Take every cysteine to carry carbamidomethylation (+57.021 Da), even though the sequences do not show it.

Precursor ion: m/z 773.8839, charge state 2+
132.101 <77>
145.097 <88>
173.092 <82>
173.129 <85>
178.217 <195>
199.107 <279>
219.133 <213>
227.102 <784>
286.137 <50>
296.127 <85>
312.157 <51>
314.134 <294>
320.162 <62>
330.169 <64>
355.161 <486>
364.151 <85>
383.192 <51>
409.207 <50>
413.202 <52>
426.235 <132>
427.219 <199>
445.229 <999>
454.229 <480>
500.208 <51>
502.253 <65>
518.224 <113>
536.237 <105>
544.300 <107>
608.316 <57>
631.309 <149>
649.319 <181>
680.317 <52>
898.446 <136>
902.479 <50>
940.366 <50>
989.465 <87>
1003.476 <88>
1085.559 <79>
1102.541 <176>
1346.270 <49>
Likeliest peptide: TAFTDLPEQVPESI (confidence 99%)
Calculated monoisotopic mass: 1545.7563 Da
Matched intensity: 81%
Bond coverage: 8 of 13
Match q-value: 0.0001
Organism: Homo sapiens
Fragment annotation: 132.101 (y1), 145.097 (a2), 173.092 (b2), 199.107 (internal PE-CO), 219.133 (y2), 227.102 (internal PE), 314.134 (internal PES), 320.162 (b3), 330.169 (y3-H2O), 355.161 (internal PEQ), 364.151 (internal FTD), 413.202 (internal VPES), 427.219 (y4-H2O), 445.229 (y4), 454.229 (internal PEQV), 518.224 (b5-H2O), 536.237 (b5), 544.300 (y5), 631.309 (b6-H2O), 649.319 (b6), 898.446 (y8), 1003.476 (b9), 1102.541 (b10)

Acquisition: Source organism: Homo sapiens. Protein digestion was performed with trypsin. Mass spectrometer: Orbitrap Fusion Lumos.